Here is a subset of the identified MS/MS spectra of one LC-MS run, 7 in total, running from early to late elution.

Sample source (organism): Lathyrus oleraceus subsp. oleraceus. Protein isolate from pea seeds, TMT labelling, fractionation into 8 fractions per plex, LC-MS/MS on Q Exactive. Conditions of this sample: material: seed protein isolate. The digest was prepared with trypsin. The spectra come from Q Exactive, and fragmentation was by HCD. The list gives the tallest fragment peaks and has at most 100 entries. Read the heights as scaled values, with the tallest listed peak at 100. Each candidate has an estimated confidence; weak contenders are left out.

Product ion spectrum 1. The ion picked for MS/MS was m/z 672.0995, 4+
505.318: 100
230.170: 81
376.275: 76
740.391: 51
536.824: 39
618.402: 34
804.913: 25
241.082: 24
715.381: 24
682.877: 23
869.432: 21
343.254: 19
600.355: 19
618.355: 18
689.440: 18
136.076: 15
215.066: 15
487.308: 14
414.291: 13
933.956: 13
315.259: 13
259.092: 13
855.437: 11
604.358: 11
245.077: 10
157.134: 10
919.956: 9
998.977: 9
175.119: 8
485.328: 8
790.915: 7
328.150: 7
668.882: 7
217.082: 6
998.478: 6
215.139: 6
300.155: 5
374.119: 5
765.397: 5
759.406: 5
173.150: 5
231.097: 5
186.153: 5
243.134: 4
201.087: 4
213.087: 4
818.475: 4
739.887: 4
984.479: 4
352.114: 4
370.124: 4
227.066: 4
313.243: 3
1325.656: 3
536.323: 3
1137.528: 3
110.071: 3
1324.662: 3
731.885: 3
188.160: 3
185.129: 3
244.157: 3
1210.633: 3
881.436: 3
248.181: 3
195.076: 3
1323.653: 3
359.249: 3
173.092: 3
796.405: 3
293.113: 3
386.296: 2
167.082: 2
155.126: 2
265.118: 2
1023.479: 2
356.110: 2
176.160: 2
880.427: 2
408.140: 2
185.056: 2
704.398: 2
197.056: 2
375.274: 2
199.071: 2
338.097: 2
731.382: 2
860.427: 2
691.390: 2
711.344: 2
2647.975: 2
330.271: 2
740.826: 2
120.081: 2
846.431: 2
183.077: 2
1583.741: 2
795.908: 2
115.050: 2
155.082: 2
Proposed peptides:
1) [+229.1629]-LAADDK[+229.1629]YEDEEEEALEK[+229.1629] via the M+1 peak (very high, 99%)
Modified residues: a TMT 6/10/11-plex tag on the N-terminus, a TMT 6/10/11-plex tag on K6 and a TMT 6/10/11-plex tag on K17
Calculated monoisotopic mass: 2683.3685 Da
Order not fixed by the main ion series: none
Fragment assignments: 376.275 [y1+]; 505.318 [y2+]; 618.402 [y3+]; 689.440 [y4+]; 818.475 [y5+]; 343.254 [b1+]; 414.291 [b2+]; 485.328 [b3+]; 600.355 [b4+]; 715.381 [b5+]; 536.824 [b6++]; 618.355 [b7++]; 682.877 [b8++]; 740.391 [b9++]; 804.913 [b10++]; 869.432 [b11++]; 933.956 [b12++]; 998.478 [b13++]; 359.249 [y1-NH3+]; 487.308 [y2-H2O+]; 244.157 [y2-H2O++]; 731.382 [b9-H2O++]; 795.908 [b10-H2O++]; 796.405 [b10-NH3++]; 860.427 [b11-H2O++]; 315.259 [a1+]; 386.296 [a2+]; 157.134 [int(AL-CO)]; 173.092 [int(EA-CO)]; 183.077 [int(EA-H2O)]; 185.129 [int(AL)]; 201.087 [int(EA)]; 215.139 [int(LE-CO)]; 217.082 [int(ED-CO)]; 227.066 [int(ED-H2O)]; 231.097 [int(EE-CO)]; 241.082 [int(EE-H2O)]; 243.134 [int(LE)]; 245.077 [int(ED)]; 259.092 [int(EE)]; 265.118 [int(YE-CO)]; 293.113 [int(YE)]; 356.110 [int(EDE-H2O)]; 374.119 [int(EDE)]; 408.140 [int(YED)]; 765.397 [int(DK[+229.1629]YE)]; 136.076 [imm(Y)]; 230.170 [tag ion]; 731.885 [b9-H2O++ isotope]; 998.977 [b13++ isotope]

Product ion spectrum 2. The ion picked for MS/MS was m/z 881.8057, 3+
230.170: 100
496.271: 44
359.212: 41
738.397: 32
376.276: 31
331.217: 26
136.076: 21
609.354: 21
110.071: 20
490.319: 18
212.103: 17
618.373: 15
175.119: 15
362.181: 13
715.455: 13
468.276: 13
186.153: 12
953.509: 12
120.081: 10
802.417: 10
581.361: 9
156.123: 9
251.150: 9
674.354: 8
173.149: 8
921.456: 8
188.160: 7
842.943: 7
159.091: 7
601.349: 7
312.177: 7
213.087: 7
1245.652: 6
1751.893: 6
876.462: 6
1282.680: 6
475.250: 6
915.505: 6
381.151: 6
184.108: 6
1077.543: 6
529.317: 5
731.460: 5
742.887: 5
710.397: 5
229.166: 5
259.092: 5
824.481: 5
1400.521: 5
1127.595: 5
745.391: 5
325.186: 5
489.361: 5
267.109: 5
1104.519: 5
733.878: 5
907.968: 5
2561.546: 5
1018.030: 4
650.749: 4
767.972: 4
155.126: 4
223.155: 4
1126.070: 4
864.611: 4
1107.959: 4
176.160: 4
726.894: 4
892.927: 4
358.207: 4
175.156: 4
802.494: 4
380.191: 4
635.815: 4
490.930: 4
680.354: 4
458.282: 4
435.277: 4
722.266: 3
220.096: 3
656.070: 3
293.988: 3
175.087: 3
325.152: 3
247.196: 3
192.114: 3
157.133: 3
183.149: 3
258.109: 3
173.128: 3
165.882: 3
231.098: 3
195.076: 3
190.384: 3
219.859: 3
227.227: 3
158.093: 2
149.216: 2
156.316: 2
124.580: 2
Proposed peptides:
1) [+229.1629]-EHLEPNLEGLTVEEAIQNK[+229.1629], carrying a sodium ion in place of a proton (+21.982 Da) at an undetermined site (high, 90%)
Fragment assignments: 376.276 [y1+]; 490.319 [y2+]; 618.373 [y3+]; 731.460 [y4+]; 802.494 [y5+]; 1282.680 [y9+]; 726.894 [y11++]; 1018.030 [y16++]; 359.212 [b1+]; 496.271 [b2+]; 609.354 [b3+]; 738.397 [b4+]; 475.250 [b6++]; 921.456 [b14++]; 1077.543 [b17++]; 601.349 [y3-NH3+]; 331.217 [a1+]; 468.276 [a2+]; 581.361 [a3+]; 710.397 [a4+]; 325.186 [int(PNL)]; 362.181 [int(HLE-H2O)]; 380.191 [int(HLE)]; 110.071 [imm(H)]; 230.170 [tag ion]

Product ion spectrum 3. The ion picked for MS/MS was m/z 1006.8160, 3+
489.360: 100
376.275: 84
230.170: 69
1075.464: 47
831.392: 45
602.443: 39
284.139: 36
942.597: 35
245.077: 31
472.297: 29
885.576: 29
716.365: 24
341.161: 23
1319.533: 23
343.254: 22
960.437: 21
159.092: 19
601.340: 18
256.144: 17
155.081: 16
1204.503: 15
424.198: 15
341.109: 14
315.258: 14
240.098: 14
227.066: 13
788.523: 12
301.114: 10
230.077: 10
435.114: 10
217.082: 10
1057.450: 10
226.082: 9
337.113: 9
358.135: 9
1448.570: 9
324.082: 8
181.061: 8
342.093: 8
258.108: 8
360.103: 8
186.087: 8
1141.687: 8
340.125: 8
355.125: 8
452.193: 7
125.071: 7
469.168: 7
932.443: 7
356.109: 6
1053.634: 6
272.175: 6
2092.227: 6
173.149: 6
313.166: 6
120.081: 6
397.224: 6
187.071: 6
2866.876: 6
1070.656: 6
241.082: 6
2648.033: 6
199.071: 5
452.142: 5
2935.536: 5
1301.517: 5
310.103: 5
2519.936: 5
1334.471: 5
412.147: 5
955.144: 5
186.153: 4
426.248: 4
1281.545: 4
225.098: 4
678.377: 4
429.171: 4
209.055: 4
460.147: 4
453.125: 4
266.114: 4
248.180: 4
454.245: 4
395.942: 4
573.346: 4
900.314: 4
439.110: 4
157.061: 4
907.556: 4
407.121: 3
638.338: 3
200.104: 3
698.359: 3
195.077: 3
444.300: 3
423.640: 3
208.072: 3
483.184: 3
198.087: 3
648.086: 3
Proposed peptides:
1) [+229.1629]-IEEDDEDEDEQNDAAQGPWILK[+229.1629] via the M+1 peak (very high, 98%)
Modified residues: a TMT 6/10/11-plex tag on the N-terminus and a TMT 6/10/11-plex tag on K22
Calculated monoisotopic mass: 3016.4191 Da
Order not fixed by the main ion series: Q11-A14
Fragment assignments: 376.275 [y1+]; 489.360 [y2+]; 602.443 [y3+]; 788.523 [y4+]; 885.576 [y5+]; 942.597 [y6+]; 1070.656 [y7+]; 1141.687 [y8+]; 343.254 [b1+]; 472.297 [b2+]; 601.340 [b3+]; 716.365 [b4+]; 831.392 [b5+]; 960.437 [b6+]; 1075.464 [b7+]; 1204.503 [b8+]; 1319.533 [b9+]; 1448.570 [b10+]; 1053.634 [y7-NH3+]; 698.359 [b4-H2O+]; 1057.450 [b7-H2O+]; 1301.517 [b9-H2O+]; 315.258 [a1+]; 444.300 [a2+]; 573.346 [a3+]; 932.443 [a6+]; 155.081 [int(GP)]; 186.087 [int(QG)]; 187.071 [int(DA)]; 200.104 [int(AQ)]; 217.082 [int(ED-CO)]; 227.066 [int(ED-H2O)]; 230.077 [int(ND)]; 240.098 [int(EQ-H2O)]; 245.077 [int(ED)]; 256.144 [int(PW-CO)]; 258.108 [int(EQ)]; 284.139 [int(PW)]; 301.114 [int(NDA)]; 341.161 [int(GPW)]; 342.093 [int(EDD-H2O)]; 358.135 [int(QND)]; 360.103 [int(EDD)]; 397.224 [int(PWI)]; 429.171 [int(QNDA)]; 454.245 [int(GPWI)]; 159.092 [imm(W)]; 230.170 [tag ion]

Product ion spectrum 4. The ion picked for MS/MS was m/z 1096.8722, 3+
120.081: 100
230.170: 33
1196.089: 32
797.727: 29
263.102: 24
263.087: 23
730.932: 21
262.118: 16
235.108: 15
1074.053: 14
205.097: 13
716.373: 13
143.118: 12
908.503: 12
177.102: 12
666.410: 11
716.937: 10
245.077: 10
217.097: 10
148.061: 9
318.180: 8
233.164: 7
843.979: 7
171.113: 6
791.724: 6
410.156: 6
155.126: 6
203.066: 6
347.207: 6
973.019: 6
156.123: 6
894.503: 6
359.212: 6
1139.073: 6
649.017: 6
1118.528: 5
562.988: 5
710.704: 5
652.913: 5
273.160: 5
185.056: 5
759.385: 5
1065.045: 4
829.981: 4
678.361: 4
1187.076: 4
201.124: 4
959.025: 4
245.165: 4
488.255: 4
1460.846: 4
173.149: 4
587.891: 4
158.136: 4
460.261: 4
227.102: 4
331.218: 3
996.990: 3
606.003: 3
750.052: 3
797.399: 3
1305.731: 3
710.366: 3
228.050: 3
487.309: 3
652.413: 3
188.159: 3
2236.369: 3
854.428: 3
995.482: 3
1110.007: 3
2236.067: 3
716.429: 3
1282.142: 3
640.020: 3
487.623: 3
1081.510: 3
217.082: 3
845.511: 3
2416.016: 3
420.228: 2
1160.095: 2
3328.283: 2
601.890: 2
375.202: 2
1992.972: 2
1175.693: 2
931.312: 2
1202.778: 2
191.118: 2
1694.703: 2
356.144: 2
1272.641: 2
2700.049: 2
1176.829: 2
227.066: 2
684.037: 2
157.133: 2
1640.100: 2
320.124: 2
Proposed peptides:
1) [+229.1629]-EEK[+229.1629]K[+229.1629]EEPEEESDEDIGFGLFDE via the M+1 peak (very high, 99%)
Modified residues: a TMT 6/10/11-plex tag on the N-terminus, a TMT 6/10/11-plex tag on K3 and a TMT 6/10/11-plex tag on K4
Calculated monoisotopic mass: 3286.5861 Da
Order not fixed by the main ion series: P7-E8, S11-D12, E13-D14, I15-L19
Fragment assignments: 148.061 [y1+]; 263.087 [y2+]; 410.156 [y3+]; 359.212 [b1+]; 488.255 [b2+]; 845.511 [b3+]; 1202.778 [b4+]; 601.890 [b4++]; 666.410 [b5++]; 1460.846 [b6+]; 730.932 [b6++]; 843.979 [b8++]; 908.503 [b9++]; 973.019 [b10++]; 1074.053 [b12++]; 1196.089 [b14++]; 245.077 [y2-H2O+]; 1065.045 [b12-H2O++]; 1187.076 [b14-H2O++]; 331.218 [a1+]; 460.261 [a2+]; 143.118 [int(IG-CO)]; 171.113 [int(IG)]; 177.102 [int(GF-CO)]; 185.056 [int(SD-H2O)]; 203.066 [int(SD)]; 205.097 [int(GF)]; 217.082 [int(ES)]; 227.102 [int(EP)]; 235.108 [int(FD-CO)]; 262.118 [int(GFG)]; 263.102 [int(FD)]; 318.180 [int(IGF)]; 356.144 [int(EEP)]; 375.202 [int(IGFG)]; 487.309 [int(EK[+229.1629])]; 120.081 [imm(F)]; 230.170 [tag ion]

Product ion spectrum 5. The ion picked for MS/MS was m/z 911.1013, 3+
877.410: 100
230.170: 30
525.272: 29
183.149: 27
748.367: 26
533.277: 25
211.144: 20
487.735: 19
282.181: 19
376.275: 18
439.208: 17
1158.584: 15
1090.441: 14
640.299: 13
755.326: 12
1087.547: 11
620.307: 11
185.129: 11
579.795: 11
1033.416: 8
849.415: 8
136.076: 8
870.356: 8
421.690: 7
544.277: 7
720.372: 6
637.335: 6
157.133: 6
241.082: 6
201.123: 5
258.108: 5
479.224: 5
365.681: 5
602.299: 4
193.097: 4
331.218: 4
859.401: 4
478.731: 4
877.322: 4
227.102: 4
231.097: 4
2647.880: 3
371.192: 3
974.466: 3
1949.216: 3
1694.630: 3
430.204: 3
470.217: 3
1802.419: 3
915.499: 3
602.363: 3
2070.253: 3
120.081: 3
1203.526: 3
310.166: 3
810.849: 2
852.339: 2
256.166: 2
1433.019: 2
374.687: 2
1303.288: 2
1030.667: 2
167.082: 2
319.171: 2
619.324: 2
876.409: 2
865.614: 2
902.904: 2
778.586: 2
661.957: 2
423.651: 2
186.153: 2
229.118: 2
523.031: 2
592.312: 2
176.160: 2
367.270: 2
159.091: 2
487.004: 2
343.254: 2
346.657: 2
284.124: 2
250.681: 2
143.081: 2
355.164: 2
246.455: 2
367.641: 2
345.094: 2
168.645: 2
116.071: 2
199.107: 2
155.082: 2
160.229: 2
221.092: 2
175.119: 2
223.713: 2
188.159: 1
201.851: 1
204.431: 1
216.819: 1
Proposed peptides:
1) [+229.1629]-TSDSQEPLAIAADIGYDDN[+0.9840]C[+45.9877]K[+229.1629] (high, 90%)
Fragment assignments: 376.275 [y1+]; 525.272 [y2+]; 640.299 [y3+]; 755.326 [y4+]; 870.356 [y5+]; 1033.416 [y6+]; 1090.441 [y7+]; 1203.526 [y8+]; 331.218 [b1+]; 533.277 [b3+]; 620.307 [b4+]; 748.367 [b5+]; 877.410 [b6+]; 974.466 [b7+]; 1087.547 [b8+]; 1158.584 [b9+]; 852.339 [y5-H2O+]; 602.299 [b4-H2O+]; 859.401 [b6-H2O+]; 592.312 [a4+]; 720.372 [a5+]; 849.415 [a6+]; 143.081 [int(AA)]; 157.133 [int(LA-CO)]; 183.149 [int(PL-CO)]; 185.129 [int(LA)]; 193.097 [int(GY-CO)]; 199.107 [int(EP-CO)]; 201.123 [int(DI-CO)]; 211.144 [int(PL)]; 221.092 [int(GY)]; 227.102 [int(EP)]; 229.118 [int(DI)]; 256.166 [int(AIA)]; 258.108 [int(QE)]; 282.181 [int(PLA)]; 355.164 [int(QEP)]; 371.192 [int(IAAD)]; 136.076 [imm(Y)]; 230.170 [tag ion]

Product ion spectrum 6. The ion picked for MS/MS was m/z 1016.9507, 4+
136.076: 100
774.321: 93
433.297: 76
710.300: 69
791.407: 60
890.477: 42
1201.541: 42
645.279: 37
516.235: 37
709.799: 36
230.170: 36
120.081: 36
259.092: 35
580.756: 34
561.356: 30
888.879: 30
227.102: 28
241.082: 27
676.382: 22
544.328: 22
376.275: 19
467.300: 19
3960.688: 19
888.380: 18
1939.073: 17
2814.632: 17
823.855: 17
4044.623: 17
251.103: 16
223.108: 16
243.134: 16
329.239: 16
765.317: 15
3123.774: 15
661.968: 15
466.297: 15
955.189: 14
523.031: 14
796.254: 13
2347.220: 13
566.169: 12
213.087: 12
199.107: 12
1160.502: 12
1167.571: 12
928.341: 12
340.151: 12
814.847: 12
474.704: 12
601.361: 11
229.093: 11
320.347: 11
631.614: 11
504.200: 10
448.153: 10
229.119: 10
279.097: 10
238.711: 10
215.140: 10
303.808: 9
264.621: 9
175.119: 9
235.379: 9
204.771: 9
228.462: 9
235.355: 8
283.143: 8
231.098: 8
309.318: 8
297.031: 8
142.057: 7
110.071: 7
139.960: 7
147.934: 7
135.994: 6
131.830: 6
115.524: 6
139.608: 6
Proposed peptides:
1) [+229.1629]-VHYGDDDEEEEVELEEFYDYTSSYVDDQGK[+229.1629] via the M+2 peak (very high, 99%)
Modified residues: a TMT 6/10/11-plex tag on the N-terminus and a TMT 6/10/11-plex tag on K30
Calculated monoisotopic mass: 4061.7744 Da
Order not fixed by the main ion series: Y3-D7, L14-Y24
Fragment assignments: 376.275 [y1+]; 433.297 [y2+]; 561.356 [y3+]; 676.382 [y4+]; 791.407 [y5+]; 890.477 [y6+]; 329.239 [b1+]; 466.297 [b2+]; 516.235 [b7++]; 1160.502 [b8+]; 580.756 [b8++]; 645.279 [b9++]; 709.799 [b10++]; 774.321 [b11++]; 823.855 [b12++]; 888.380 [b13++]; 544.328 [y3-NH3+]; 765.317 [b11-H2O++]; 814.847 [b12-H2O++]; 601.361 [a3+]; 215.140 [int(EL-CO)]; 223.108 [int(SY-CO)]; 229.119 [int(EV)]; 231.098 [int(EE-CO)]; 241.082 [int(EE-H2O)]; 243.134 [int(EL)]; 251.103 [int(SY)]; 259.092 [int(EE)]; 279.097 [int(YD)]; 110.071 [imm(H)]; 120.081 [imm(F)]; 136.076 [imm(Y)]; 230.170 [tag ion]; 710.300 [b10++ isotope]; 888.879 [b13++ isotope]

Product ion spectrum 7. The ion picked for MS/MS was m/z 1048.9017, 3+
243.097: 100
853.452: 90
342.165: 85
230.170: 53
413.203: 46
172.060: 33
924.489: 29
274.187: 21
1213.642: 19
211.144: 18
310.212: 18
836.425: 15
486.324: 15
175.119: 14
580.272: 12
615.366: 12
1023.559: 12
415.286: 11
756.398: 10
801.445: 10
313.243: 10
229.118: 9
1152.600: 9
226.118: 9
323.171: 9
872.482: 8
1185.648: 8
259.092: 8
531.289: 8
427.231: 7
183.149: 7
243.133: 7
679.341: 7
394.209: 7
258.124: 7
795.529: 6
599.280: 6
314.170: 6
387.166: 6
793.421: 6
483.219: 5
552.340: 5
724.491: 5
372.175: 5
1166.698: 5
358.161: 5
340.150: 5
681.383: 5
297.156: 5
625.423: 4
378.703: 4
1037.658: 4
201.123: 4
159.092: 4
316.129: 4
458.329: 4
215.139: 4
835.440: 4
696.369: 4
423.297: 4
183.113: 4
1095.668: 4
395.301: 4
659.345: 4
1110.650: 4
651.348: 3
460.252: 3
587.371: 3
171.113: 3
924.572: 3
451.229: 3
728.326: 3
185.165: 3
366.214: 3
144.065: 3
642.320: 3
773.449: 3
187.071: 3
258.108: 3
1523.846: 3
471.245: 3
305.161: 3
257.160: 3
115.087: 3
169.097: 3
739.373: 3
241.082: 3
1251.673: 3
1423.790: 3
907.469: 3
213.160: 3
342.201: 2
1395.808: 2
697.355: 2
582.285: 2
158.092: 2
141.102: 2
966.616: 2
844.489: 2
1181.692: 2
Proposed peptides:
1) [+229.1629]-AAVAWEAGK[+100.0160]PLVIEEVEVAPPQAGEVR (high, 90%)
Modified residues: a TMT 6/10/11-plex tag on the N-terminus and succinylation on K9
Calculated monoisotopic mass: 3143.6706 Da
Order not fixed by the main ion series: A1-K9, P10-L11, V12-E15, G24-E25
Fragment assignments: 175.119 [y1+]; 274.187 [y2+]; 460.252 [y4+]; 531.289 [y5+]; 659.345 [y6+]; 756.398 [y7+]; 378.703 [y7++]; 853.452 [y8+]; 427.231 [y8++]; 924.489 [y9+]; 1023.559 [y10+]; 1152.600 [y11+]; 1251.673 [y12+]; 1213.642 [b9+]; 1423.790 [b11+]; 158.092 [y1-NH3+]; 257.160 [y2-NH3+]; 642.320 [y6-NH3+]; 739.373 [y7-NH3+]; 835.440 [y8-H2O+]; 836.425 [y8-NH3+]; 907.469 [y9-NH3+]; 1185.648 [a9+]; 258.108 [int(EAG)]; 297.156 [int(PQA)]; 310.212 [int(PLV)]; 323.171 [int(PPQ)]; 340.150 [int(EEV-H2O)]; 342.201 [int(VIE)]; 358.161 [int(EEV)]; 372.175 [int(IEE)]; 387.166 [int(AWE)]; 394.209 [int(APPQ)]; 423.297 [int(PLVI)]; 451.229 [int(PPQAG)]; 471.245 [int(VIEE)]; 483.219 [int(PQAGE)]; 552.340 [int(PLVIE)]; 580.272 [int(PPQAGE)]; 582.285 [int(PQAGEV)]; 681.383 [int(PLVIEE)]; 159.092 [imm(W)]; 230.170 [tag ion]